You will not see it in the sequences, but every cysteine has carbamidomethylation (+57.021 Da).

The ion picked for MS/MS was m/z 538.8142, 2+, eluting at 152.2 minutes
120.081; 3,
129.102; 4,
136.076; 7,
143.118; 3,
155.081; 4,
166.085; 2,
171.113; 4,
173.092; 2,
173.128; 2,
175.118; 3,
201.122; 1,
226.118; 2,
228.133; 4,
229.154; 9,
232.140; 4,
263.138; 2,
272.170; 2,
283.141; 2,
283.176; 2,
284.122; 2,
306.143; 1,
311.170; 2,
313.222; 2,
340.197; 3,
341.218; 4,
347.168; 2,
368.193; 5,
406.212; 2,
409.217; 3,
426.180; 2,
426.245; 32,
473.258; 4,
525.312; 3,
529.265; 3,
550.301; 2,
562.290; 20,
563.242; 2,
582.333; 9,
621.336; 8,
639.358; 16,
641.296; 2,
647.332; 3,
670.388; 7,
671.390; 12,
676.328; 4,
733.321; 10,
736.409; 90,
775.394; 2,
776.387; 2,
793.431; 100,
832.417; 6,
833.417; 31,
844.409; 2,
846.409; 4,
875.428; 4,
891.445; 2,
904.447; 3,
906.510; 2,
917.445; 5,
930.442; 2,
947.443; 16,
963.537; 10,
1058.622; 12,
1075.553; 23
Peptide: LGIGPGGVPGPR [firm, 99%]
Modifications: none; Molecular formula: C48H81N15O13; Calculated monoisotopic mass: 1075.6138 Da; Mass error: +0.0 ppm; Share of listed intensity explained: 54%; Species: Schaalia odontolytica; Residues whose order the peaks leave open: P9-G10
Ions assigned:
793.431	y9
736.409	y8
426.245	y4
639.358	y7
963.537	y11
582.333	y6
155.081	int(GP)
171.113	b2
341.218	b4
228.133	int(GIG)
143.118	a2
175.118	y1
525.312	y5
409.217	y4-NH3
311.170	int(PGGV)
906.510	y10
313.222	a4
272.170	y2

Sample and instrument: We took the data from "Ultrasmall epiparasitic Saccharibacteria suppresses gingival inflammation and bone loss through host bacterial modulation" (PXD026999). The sample originates from Schaalia odontolytica. Recorded for this sample: material: cell wall; medium: brain heart infusion (BHI) broth; time: 24 h growth; extract: mutanolysin-released cell wall proteins. Peptides were produced with trypsin as the protease. Mass spectrometer used: Orbitrap Fusion.